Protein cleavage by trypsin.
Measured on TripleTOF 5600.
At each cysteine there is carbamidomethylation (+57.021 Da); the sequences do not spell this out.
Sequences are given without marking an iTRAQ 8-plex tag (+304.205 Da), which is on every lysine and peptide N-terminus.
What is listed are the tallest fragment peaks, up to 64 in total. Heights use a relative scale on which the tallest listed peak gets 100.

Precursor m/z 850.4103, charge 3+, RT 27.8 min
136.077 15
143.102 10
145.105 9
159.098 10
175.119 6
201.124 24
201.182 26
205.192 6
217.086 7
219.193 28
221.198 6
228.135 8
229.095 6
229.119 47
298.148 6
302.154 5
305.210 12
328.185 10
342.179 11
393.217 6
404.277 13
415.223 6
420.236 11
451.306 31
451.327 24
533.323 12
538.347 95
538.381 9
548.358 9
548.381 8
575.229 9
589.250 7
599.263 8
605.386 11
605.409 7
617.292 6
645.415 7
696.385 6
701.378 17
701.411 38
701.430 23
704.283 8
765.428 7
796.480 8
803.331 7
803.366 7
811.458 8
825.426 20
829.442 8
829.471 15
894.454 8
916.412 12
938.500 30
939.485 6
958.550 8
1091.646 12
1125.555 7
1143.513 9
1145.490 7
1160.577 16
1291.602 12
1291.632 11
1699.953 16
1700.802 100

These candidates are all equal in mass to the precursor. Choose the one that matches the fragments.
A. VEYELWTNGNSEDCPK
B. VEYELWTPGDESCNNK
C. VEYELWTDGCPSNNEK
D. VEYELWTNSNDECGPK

Option D.

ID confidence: firm
Peak assignments: b5 938.500; y1 451.327; b4 825.426; imm. Y 136.077; b1 404.277; b2 533.323; cleaved tag 305.210; y3 605.386; y5 894.454; y2 548.381; y4 765.428; b3 696.385